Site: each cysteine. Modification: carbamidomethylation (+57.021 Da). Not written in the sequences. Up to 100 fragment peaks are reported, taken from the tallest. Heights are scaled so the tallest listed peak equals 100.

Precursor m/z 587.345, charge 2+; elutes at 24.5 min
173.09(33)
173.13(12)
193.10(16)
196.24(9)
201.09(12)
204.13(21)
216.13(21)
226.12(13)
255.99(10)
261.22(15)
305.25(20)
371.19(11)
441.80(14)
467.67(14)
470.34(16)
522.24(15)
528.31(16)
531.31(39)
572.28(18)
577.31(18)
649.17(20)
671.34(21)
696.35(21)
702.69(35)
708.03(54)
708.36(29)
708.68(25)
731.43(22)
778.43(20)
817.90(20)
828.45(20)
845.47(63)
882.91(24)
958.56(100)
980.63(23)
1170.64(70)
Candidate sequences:
1. SKLNSLPSVTK	0.90
Modified residues: none
Formula: C51H92N14O17
Bond coverage: 4 of 10
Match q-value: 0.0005
Taxon: Candida albicans
Measured neutral mass: 1172.675 Da
Order not shown by the fragments: S1-K2, S5-L6, P7-K11
Fragment annotation:
216.13 b2+
531.31 y5+
731.43 y7+
828.45 y8-NH3+
845.47 y8+
958.56 y9+

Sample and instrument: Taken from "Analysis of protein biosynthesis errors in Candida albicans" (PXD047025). Sample origin: Candida albicans. Sample conditions: strain: T0; genotype: wild type; material: cells; medium: YPD; time: exponential phase (OD 1.0-1.5). Enzyme used for proteolysis: trypsin. MS instrument: Q Exactive.